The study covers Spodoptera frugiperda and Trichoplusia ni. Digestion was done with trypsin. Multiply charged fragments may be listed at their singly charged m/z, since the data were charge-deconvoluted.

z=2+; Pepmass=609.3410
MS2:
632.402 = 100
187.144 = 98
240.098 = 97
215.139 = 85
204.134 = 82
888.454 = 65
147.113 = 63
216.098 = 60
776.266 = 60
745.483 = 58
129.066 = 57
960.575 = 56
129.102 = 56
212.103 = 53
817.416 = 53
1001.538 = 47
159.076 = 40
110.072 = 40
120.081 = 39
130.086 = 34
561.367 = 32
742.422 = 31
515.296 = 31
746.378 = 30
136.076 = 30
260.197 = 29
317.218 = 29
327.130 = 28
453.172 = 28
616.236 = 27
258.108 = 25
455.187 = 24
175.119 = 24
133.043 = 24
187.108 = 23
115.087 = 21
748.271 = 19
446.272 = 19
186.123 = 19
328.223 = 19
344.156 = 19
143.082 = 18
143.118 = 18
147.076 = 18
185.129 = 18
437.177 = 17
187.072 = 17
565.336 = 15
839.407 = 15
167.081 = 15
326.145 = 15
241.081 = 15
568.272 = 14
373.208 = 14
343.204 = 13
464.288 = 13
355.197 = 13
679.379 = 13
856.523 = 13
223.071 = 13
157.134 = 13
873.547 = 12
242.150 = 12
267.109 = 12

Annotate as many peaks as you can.
147.113 [y1]; 260.197 [y2]; 561.367 [y5]; 632.402 [y6]; 745.483 [y7]; 873.547 [y8]; 960.575 [y9]; 258.108 [b2]; 129.102 [y1-H2O]; 130.086 [y1-NH3]; 856.523 [y8-NH3]; 240.098 [b2-H2O]; 241.081 [b2-NH3]; 327.130 [b3-H2O]; 455.187 [b4-H2O]; 568.272 [b5-H2O]; 326.145 [int(QSQ-H2O)]; 328.223 [int(TII)]; 344.156 [int(QSQ)]; 373.208 [int(IAST)]

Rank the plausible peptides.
{"EQSQIASTIIK": "99%"}

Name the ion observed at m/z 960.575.
The annotation at m/z 960.575 is y9, which stands for the last 9 residues (SQIASTIIK), charge 1+.

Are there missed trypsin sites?
No missed cleavages.

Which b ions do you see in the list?
b2.